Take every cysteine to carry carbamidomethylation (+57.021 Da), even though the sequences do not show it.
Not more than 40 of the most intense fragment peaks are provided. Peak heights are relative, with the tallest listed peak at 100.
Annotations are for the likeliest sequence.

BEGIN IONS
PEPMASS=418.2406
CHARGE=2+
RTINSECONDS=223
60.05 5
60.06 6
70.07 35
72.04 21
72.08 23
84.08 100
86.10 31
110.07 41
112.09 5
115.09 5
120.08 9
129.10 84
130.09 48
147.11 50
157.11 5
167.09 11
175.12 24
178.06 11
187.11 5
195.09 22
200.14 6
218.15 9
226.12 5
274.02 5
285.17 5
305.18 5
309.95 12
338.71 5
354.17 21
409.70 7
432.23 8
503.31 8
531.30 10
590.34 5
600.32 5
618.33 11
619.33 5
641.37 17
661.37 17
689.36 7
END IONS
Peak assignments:
y1: 147.11
y2: 218.15
y3: 305.18
b2: 285.17
b3: 432.23
b4: 531.30
b5: 618.33
y1-H2O: 129.10
y1-NH3: 130.09
y2-H2O: 200.14
b5-H2O: 600.32
a4: 503.31
a5: 590.34
S immonium: 60.05
V immonium: 72.08
K-NH3 immonium: 84.08
R-NH3 immonium: 112.09
F immonium: 120.08
Possible identities:
* RQFVSAK - 0.99
Matched intensity: 55%
Backbone bonds with an ion: 5 of 6
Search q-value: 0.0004
Protein match: histidine kinase (NITMOv2_4074, A0A0K2GHM6)

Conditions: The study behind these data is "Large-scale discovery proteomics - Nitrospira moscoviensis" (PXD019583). Origin (species): Nitrospira moscoviensis. Sample details: run type: fraction series; strain: M-1; genome: NZ_CP011801.1; material: cells; medium: NOB mineral salts medium with nitrite; setting: membrane bioreactor, steady state; extract: soluble protein fraction, high pH reversed-phase fractionated; fraction: high pH fraction 3. Proteolytic enzyme: trypsin. Run on Q Exactive.